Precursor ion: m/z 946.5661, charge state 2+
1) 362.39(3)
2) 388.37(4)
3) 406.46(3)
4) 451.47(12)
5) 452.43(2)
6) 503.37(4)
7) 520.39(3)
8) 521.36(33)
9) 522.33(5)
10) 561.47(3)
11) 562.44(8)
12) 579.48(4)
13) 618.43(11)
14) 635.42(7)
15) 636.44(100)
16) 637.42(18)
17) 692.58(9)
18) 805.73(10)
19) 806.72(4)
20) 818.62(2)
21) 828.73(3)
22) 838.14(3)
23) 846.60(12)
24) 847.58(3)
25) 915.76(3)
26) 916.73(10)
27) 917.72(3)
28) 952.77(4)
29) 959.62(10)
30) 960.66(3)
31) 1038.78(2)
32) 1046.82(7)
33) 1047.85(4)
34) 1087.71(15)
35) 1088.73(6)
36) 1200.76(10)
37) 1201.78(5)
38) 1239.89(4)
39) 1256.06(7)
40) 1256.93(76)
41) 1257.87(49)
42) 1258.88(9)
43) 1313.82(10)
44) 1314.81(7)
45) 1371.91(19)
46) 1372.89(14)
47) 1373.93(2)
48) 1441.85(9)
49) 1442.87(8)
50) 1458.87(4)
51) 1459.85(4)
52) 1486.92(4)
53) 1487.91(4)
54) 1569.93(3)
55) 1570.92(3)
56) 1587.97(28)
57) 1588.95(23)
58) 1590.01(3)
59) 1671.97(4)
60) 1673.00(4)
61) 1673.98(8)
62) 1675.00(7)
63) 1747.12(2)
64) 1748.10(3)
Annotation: y1+ = 451.47, y2+ = 579.48, y3+ = 692.58, y4+ = 805.73, y6+ = 1046.82, y8+ = 1256.93, y9+ = 1371.91, y10+ = 1486.92, b1+ = 406.46, b2+ = 521.36, b3+ = 636.44, b5+ = 846.60, b6+ = 959.62, b7+ = 1087.71, b8+ = 1200.76, b9+ = 1313.82, b10+ = 1441.85, y2-H2O+ = 561.47, y2-NH3+ = 562.44, y5-H2O+ = 915.76, y5-NH3+ = 916.73, y8-NH3+ = 1239.89, b2-H2O+ = 503.37, b3-H2O+ = 618.43, a5+ = 818.62, y1+ iso1 = 452.43, b2+ iso1 = 522.33, b3+ iso1 = 637.42, y4+ iso1 = 806.72, b5+ iso1 = 847.58, y5-NH3+ iso1 = 917.72, b6+ iso1 = 960.66, y6+ iso1 = 1047.85, b7+ iso1 = 1088.73, b8+ iso1 = 1201.78, y8+ iso1 = 1257.87, b9+ iso1 = 1314.81, y9+ iso1 = 1372.89, b10+ iso1 = 1442.87, y10+ iso1 = 1487.91
Match: (+304.21)-TDDPLLQLLQK(+304.21)
Estimated probability: 99%
PTMs: an iTRAQ 8-plex tag on the N-terminus and an iTRAQ 8-plex tag on K11
Chemical formula: C71[13C]14H146N20[15N]2O25
Monoisotopic mass: 1891.1240 Da
Explained intensity: 78%
Bond coverage: 9 of 10
Protein: m7GpppX diphosphatase (Dcps, Q8K4F7)
Protein positions: 322-332
Precursor neutral mass: 1891.118 Da
Order not shown by the fragments: P4-L5

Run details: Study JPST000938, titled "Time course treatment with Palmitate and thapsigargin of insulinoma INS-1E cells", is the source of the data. The sample was sourced from Rattus rattus. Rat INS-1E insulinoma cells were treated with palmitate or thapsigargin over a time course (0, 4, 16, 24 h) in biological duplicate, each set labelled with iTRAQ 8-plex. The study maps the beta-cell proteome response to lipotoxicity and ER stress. Protease: trypsin. Acquisition: CID on LTQ Orbitrap Velos. Fragment m/z values are accurate only to about 0.5.